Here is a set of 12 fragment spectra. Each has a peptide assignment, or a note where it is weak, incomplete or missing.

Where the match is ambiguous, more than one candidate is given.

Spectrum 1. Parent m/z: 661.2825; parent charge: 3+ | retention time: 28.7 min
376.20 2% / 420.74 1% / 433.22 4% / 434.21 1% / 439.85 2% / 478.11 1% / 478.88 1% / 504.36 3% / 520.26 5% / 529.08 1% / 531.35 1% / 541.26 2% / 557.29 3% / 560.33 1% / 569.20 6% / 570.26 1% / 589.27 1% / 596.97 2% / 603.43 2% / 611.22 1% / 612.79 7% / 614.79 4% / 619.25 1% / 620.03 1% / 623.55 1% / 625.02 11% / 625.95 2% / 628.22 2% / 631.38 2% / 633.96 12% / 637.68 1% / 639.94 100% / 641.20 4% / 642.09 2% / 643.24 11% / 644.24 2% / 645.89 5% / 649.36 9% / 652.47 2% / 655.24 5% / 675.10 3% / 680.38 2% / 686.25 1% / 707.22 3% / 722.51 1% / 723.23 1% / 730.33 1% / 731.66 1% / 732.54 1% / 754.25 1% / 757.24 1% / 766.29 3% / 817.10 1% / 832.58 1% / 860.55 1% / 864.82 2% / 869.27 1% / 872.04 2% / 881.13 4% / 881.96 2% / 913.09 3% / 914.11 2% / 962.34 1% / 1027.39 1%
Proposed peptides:
- YVSTSESDGTDC[+57.0215]C[+57.0215]SGK[+229.1629], 0.90
Monoisotopic mass: 1980.8244 Da
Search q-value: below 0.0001
Species: Homo sapiens
Precursor neutral mass: 1980.826 Da
Order taken from the database: Y1-S7, G9-G15
Annotated peaks:
376.20 y1
557.29 y8^2+
614.79 y9^2+
643.24 b12-H2O^2+ or b12-NH3^2+
649.36 y10-H2O^2+ or b6-H2O

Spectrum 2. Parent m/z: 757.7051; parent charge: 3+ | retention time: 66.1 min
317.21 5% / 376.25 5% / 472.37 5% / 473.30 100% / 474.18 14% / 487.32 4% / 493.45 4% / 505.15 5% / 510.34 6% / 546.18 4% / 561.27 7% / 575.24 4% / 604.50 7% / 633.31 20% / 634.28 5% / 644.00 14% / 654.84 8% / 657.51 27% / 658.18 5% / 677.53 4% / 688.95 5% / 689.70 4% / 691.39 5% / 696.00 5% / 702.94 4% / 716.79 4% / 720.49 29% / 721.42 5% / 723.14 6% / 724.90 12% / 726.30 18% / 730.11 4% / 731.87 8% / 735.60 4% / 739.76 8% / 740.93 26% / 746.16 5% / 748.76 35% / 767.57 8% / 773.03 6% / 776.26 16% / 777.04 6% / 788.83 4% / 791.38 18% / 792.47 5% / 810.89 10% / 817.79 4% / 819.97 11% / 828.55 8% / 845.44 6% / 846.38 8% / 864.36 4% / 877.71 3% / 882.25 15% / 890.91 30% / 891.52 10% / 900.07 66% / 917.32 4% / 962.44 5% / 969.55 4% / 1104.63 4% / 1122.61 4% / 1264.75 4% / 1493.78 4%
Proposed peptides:
- FAEEK[+229.1629]EWDSEASC[+57.0215]PK[+229.1629], 0.99
Monoisotopic mass: 2270.0931 Da
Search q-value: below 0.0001
Species: Homo sapiens
Precursor neutral mass: 2270.093 Da
Order taken from the database: F1-E3, E4-E6, S9-E10
Annotated peaks:
376.25 y1
473.30 y2
633.31 y3
317.21 y3^2+
720.49 y4
791.38 y5
1122.61 y8
654.84 y9^2+
962.44 y12^2+
575.24 b7^2+
1264.75 b8
740.93 b10^2+
776.26 b11^2+
819.97 b12^2+
900.07 b13^2+
810.89 b12-H2O^2+
890.91 b13-H2O^2+
474.18 y2 M+1
634.28 y3 M+1
721.42 y4 M+1
792.47 y5 M+1

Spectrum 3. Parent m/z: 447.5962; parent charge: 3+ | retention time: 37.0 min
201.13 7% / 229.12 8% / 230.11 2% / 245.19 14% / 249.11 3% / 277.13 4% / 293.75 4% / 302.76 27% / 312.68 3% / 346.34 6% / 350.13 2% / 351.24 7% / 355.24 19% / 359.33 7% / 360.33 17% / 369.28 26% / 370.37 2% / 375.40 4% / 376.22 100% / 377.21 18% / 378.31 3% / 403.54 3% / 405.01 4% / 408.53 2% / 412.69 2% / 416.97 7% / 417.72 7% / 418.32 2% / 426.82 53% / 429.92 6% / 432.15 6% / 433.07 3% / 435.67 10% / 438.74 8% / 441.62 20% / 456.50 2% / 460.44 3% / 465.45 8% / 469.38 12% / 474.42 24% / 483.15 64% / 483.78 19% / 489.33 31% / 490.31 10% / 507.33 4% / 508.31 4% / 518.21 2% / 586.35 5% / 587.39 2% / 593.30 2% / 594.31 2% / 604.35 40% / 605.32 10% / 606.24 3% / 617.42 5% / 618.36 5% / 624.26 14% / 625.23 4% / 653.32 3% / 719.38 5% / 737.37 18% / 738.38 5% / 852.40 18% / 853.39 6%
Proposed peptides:
- GIHQSTIDLK[+229.1629], 0.70
Precursor neutral mass: 1339.767 Da
Annotated peaks:
376.22 y1
489.33 y2
245.19 y2^2+
604.35 y3
302.76 y3^2+
624.26 b6
312.68 b6^2+
737.37 b7
369.28 b7^2+
852.40 b8
426.82 b8^2+
483.15 b9^2+
719.38 b7-H2O
360.33 b7-H2O^2+
474.42 b9-H2O^2+
441.62 precursor-H2O^3+
377.21 y1 M+1
490.31 y2 M+1
605.32 y3 M+1
625.23 b6 M+1
738.38 b7 M+1
853.39 b8 M+1

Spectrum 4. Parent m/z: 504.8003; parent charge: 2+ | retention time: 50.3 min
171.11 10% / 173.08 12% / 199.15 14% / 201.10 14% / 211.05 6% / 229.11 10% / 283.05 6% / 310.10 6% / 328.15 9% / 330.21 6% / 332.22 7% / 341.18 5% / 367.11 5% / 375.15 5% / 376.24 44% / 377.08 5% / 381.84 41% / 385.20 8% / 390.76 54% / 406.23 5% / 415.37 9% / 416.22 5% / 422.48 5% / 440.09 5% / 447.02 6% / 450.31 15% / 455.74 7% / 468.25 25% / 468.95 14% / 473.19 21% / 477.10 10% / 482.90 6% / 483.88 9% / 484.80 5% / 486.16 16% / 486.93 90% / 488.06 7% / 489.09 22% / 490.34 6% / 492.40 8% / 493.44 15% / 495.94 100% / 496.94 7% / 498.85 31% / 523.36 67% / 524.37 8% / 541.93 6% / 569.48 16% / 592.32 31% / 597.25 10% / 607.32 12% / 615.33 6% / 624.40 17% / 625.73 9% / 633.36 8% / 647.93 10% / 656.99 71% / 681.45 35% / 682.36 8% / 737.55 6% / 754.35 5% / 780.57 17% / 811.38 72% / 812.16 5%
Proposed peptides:
- EVVGTFK[+229.1629], 0.99
Monoisotopic mass: 1007.5854 Da
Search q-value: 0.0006
Species: Homo sapiens
Precursor neutral mass: 1007.586 Da
Order taken from the database: E1-V2
Annotated peaks:
376.24 y1
523.36 y2
624.40 y3
681.45 y4
341.18 y4^2+
780.57 y5
390.76 y5^2+
229.11 b2
328.15 b3
385.20 b4
486.16 b5
633.36 b6
607.32 y3-NH3
211.05 b2-H2O
310.10 b3-H2O
367.11 b4-H2O
468.25 b5-H2O
615.33 b6-H2O
201.10 a2
495.94 precursor-H2O^2+
377.08 y1 M+1
524.37 y2 M+1
682.36 y4 M+1

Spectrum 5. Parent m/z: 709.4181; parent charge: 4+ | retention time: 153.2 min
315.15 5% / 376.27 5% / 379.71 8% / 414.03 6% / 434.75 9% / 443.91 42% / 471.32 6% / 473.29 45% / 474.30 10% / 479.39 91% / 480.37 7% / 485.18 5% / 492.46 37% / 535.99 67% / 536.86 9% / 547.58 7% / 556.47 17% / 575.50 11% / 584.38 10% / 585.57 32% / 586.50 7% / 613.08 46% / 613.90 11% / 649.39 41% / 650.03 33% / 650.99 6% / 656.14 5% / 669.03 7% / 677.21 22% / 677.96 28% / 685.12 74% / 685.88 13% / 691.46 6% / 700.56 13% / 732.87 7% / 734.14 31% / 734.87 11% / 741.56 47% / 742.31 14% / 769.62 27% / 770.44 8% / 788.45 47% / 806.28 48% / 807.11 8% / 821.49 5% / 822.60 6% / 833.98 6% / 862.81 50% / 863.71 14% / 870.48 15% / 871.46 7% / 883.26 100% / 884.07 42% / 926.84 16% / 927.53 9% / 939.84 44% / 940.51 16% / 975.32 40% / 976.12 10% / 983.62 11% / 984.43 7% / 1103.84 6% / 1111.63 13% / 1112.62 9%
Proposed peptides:
- [+229.1629]-LQLN[+0.9840]GNLQLELAQVLAQERPK[+229.1629], 0.80
- [+229.1629]-LQLNGN[+0.9840]LQLELAQVLAQERPK[+229.1629], 0.15
Species: Homo sapiens
Precursor neutral mass: 2833.643 Da
Annotated peaks for the leading candidate:
376.27 y1
473.29 y2
379.71 y4^2+
443.91 y5^2+
479.39 y6^2+
535.99 y7^2+
585.57 y8^2+
649.39 y9^2+
685.12 y10^2+
741.56 y11^2+
806.28 y12^2+
862.81 y13^2+
575.50 y13^3+
926.84 y14^2+
471.32 b2
584.38 b3
870.48 b6
983.62 b7
1111.63 b8
677.21 b10^2+
734.14 b11^2+
769.62 b12^2+
883.26 b14^2+
939.84 b15^2+
975.32 b16^2+
1103.84 b18^2+
940.51 y6-NH3
556.47 a3 or b8^2+
474.30 y2 M+1
871.46 b6 M+1
984.43 b7 M+1
1112.62 b8 M+1

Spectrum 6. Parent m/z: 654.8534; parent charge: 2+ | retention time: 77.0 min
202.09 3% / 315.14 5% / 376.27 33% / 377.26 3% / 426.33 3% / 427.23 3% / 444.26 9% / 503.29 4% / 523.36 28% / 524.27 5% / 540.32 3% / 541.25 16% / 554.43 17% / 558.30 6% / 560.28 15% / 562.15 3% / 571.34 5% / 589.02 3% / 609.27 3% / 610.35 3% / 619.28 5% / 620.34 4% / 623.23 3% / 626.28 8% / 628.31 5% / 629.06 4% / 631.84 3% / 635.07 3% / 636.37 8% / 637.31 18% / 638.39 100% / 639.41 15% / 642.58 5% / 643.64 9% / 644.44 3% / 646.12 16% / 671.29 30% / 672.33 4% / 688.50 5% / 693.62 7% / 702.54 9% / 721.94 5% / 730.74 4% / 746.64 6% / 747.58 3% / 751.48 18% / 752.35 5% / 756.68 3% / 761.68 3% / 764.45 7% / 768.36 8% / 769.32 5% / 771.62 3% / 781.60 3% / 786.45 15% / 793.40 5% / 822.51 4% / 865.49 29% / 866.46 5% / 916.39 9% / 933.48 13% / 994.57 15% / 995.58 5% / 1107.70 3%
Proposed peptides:
- SNLENIDFK[+229.1629], 0.99
Monoisotopic mass: 1307.6924 Da
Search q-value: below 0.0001
Species: Homo sapiens
Precursor neutral mass: 1307.692 Da
Order taken from the database: S1-N2
Annotated peaks:
376.27 y1
523.36 y2
638.39 y3
751.48 y4
865.49 y5
994.57 y6
1107.70 y7
554.43 y7^2+
202.09 b2
315.14 b3
444.26 b4
558.30 b5
671.29 b6
786.45 b7
933.48 b8
427.23 b4-NH3
540.32 b5-H2O
541.25 b5-NH3
768.36 b7-H2O
916.39 b8-NH3
646.12 precursor-H2O^2+
377.26 y1 M+1
524.27 y2 M+1
639.41 y3 M+1
672.33 b6 M+1
752.35 y4 M+1
866.46 y5 M+1
995.58 y6 M+1

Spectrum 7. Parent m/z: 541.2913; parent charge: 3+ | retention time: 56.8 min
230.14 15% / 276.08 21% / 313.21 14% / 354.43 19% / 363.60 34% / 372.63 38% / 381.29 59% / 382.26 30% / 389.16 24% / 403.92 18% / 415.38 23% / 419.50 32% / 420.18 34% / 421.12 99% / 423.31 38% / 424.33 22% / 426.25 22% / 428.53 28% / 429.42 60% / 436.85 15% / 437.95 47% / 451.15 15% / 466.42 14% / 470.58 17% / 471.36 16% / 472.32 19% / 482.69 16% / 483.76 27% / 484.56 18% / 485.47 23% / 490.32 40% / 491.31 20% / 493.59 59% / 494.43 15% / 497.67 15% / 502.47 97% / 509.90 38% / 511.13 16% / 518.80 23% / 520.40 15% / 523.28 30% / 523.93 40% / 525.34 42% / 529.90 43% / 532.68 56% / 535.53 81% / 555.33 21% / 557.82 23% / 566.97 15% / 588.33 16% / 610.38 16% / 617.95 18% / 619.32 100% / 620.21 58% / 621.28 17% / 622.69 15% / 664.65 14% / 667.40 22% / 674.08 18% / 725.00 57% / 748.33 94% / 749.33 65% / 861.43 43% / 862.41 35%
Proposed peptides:
- SSDNK[+229.1629]LEETLTR, 0.99
Monoisotopic mass: 1620.8522 Da
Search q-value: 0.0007
Species: Homo sapiens
Precursor neutral mass: 1620.852 Da
Order taken from the database: S1-N4, T11-R12
Annotated peaks:
276.08 y2
389.16 y3
490.32 y4
619.32 y5
748.33 y6
861.43 y7
403.92 b4
381.29 b5^2+
437.95 b6^2+
502.47 b7^2+
566.97 b8^2+
674.08 b10^2+
472.32 y4-H2O
535.53 precursor-H2O^3+

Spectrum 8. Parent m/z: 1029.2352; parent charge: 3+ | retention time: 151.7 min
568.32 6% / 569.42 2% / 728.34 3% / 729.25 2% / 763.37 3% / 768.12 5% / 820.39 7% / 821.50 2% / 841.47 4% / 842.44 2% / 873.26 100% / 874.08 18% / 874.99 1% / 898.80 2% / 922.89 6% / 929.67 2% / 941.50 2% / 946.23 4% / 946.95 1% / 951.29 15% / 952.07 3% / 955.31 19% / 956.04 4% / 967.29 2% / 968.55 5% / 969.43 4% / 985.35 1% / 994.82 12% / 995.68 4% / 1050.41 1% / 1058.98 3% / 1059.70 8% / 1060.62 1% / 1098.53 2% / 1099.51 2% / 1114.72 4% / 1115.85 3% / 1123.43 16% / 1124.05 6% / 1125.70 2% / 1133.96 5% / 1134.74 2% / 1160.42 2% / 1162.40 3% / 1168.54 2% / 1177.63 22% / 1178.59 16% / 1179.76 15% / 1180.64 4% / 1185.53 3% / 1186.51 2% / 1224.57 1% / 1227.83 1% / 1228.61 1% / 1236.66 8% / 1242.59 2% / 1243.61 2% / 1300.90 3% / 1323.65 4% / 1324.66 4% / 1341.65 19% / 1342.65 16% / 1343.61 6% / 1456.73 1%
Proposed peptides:
- IGEWELIQESGVPLK[+229.1629]PLFGPGYTGIR, 0.99
Monoisotopic mass: 3084.6851 Da
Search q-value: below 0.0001
Species: Homo sapiens
Precursor neutral mass: 3084.684 Da
Order taken from the database: I1-W4, Q8-E9, P13-K15, P16-F18, P20-R26
Annotated peaks:
763.37 y7
820.39 y8
1177.63 y11
873.26 y14^2+
951.29 y16^2+
1123.43 y19^2+
1236.66 y21^2+
1300.90 y22^2+
728.34 b6
841.47 b7
1098.53 b9
1185.53 b10
1242.59 b11
1341.65 b12
955.31 b15^2+
1162.40 b19^2+
1323.65 b12-H2O
994.82 y17^2+ or b16-H2O^2+
821.50 y8 M+1
842.44 b7 M+1
1099.51 b9 M+1
1178.59 y11 M+1
1186.51 b10 M+1
1243.61 b11 M+1
1342.65 b12 M+1

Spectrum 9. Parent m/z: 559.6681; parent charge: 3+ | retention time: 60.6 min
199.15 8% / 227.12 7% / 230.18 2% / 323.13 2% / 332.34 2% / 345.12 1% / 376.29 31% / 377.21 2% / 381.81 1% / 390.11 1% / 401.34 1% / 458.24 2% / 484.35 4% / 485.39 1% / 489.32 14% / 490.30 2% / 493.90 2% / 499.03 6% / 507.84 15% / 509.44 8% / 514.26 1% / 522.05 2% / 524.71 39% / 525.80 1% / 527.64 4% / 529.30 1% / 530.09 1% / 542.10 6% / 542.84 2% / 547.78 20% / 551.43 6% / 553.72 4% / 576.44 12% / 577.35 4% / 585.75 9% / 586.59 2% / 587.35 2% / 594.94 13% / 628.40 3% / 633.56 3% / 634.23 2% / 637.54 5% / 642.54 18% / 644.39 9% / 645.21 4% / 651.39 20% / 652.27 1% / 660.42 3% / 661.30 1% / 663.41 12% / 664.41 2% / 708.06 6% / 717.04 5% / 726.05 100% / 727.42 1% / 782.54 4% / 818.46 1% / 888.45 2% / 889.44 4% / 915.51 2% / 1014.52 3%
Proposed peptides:
- LLYNRPGTVSSLK[+229.1629], 0.99
Monoisotopic mass: 1675.9824 Da
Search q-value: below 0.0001
Species: Homo sapiens
Precursor neutral mass: 1675.982 Da
Order taken from the database: P6-T8
Annotated peaks:
376.29 y1
489.32 y2
576.44 y3
663.41 y4
509.44 y8^2+
587.35 y9^2+
644.39 y10^2+
726.05 y11^2+
782.54 y12^2+
227.12 b2
660.42 b5
915.51 b8
458.24 b8^2+
1014.52 b9
507.84 b9^2+
551.43 b10^2+
594.94 b11^2+
651.39 b12^2+
585.75 b11-H2O^2+
642.54 b12-H2O^2+
199.15 a2
377.21 y1 M+1
490.30 y2 M+1
577.35 y3 M+1
661.30 b5 M+1
664.41 y4 M+1

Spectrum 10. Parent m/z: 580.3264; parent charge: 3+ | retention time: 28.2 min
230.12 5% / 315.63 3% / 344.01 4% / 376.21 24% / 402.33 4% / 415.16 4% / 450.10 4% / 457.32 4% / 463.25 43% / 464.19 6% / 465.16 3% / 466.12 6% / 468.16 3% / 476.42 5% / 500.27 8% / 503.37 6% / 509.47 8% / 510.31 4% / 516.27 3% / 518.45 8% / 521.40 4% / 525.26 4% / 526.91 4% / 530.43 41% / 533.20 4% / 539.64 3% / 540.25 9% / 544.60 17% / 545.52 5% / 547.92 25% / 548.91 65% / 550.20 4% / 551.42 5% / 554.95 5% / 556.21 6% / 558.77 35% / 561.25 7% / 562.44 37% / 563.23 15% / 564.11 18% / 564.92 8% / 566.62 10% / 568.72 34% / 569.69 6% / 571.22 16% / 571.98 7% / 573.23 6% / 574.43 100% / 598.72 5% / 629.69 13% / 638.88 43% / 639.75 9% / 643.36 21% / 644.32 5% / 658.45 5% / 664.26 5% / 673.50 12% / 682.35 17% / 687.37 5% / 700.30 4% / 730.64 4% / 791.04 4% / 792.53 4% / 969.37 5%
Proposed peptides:
- RPSNSTPPPTQLSK[+229.1629], 0.99
Monoisotopic mass: 1737.9576 Da
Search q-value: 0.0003
Species: Homo sapiens
Precursor neutral mass: 1737.957 Da
Order taken from the database: R1-T6, P8-T10, Q11-L12
Annotated peaks:
376.21 y1
463.25 y2
500.27 y7^2+
548.91 y8^2+
643.36 b6
518.45 b10^2+
638.88 b12^2+
682.35 b13^2+
629.69 b12-H2O^2+
673.50 b13-H2O^2+
540.25 y8-NH3^2+ or y8-H2O^2+
574.43 precursor-H2O^3+
464.19 y2 M+1
644.32 b6 M+1

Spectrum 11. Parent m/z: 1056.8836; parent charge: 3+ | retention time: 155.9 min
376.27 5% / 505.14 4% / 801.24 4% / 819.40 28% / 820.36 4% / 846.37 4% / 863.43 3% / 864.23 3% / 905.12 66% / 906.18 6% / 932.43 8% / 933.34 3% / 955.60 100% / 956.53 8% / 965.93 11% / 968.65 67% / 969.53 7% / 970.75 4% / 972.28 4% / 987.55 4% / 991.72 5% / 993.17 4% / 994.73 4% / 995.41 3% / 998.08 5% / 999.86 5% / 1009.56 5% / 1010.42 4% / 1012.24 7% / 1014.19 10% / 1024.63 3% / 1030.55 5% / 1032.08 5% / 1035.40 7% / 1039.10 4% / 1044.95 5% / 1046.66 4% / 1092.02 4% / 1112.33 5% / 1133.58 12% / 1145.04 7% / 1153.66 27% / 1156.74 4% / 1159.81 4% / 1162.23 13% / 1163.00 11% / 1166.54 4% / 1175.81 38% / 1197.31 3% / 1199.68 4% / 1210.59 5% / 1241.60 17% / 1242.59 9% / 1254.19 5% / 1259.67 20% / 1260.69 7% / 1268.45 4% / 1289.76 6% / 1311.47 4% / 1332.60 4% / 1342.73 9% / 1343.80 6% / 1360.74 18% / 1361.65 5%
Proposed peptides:
- FGLSSGLSNPVSLTPFQFGVSNLGQEEK[+229.1629], 0.90
Monoisotopic mass: 3167.6342 Da
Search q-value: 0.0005
Species: Homo sapiens
Precursor neutral mass: 3167.629 Da
Order taken from the database: F1-L7, P10-S12, P15-F18, S21-L23, G24-E27
Annotated peaks:
376.27 y1
819.40 y5
1133.58 y8
1289.76 y10
905.12 y14^2+
955.60 y15^2+
1012.24 y16^2+
1153.66 y19^2+
1210.59 y20^2+
1254.19 y21^2+
863.43 b9
1259.67 b13
1360.74 b14
968.65 b19^2+
1175.81 b23^2+
846.37 b9-NH3
1241.60 b13-H2O
1342.73 b14-H2O
1009.56 b20-H2O^2+
820.36 y5 M+1
1260.69 b13 M+1
1343.80 b14-H2O M+1
1361.65 b14 M+1

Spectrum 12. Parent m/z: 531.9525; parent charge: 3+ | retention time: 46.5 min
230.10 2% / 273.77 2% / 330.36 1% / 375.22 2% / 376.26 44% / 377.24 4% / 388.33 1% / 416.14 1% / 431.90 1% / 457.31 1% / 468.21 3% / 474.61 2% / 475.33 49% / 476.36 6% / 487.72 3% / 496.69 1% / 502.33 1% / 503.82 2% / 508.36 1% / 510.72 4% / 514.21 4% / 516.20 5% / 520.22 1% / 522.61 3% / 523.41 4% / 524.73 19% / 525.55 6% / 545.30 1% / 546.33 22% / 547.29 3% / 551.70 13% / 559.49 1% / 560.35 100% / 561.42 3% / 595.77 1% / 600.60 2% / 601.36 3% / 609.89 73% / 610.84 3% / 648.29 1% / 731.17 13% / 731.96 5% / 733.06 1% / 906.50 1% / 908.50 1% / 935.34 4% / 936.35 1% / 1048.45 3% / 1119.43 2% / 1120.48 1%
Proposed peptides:
- NRQEYEDIAVK[+229.1629], 0.80
Precursor neutral mass: 1592.836 Da
Annotated peaks:
376.26 y1
475.33 y2
546.33 y3
273.77 y3^2+
935.34 b7
468.21 b7^2+
1048.45 b8
524.73 b8^2+
1119.43 b9
560.35 b9^2+
609.89 b10^2+
551.70 b9-NH3^2+ or b9-H2O^2+
377.24 y1 M+1
476.36 y2 M+1
547.29 y3 M+1
936.35 b7 M+1
1120.48 b9 M+1

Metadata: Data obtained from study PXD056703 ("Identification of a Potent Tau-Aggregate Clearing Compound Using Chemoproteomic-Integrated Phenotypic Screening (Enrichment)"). The sample originates from Homo sapiens. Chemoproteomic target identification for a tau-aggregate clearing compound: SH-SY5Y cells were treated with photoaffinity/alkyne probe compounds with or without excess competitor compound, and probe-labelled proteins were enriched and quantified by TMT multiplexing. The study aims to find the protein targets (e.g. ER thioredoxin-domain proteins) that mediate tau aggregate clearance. Live SH-SY5Y cells treated with probe (5 µM) ± competitor (25 µM) 30 min; lysis, CuAAC click to biotin-azide, MeOH/CHCl3 precipitation, reduction/alkylation, streptavidin enrichment, on-bead trypsin digestion, TMT labelling, fractionation; Orbitrap Fusion Lumos. Conditions of this sample: strain: SH-SY5Y; material: cell lysate; extract: streptavidin enrichment of probe-labelled proteins. Proteins were subjected to digestion with trypsin. Fragmentation: CID; instrument: Orbitrap Fusion Lumos. Expect fragment mass errors of up to 0.5 m/z.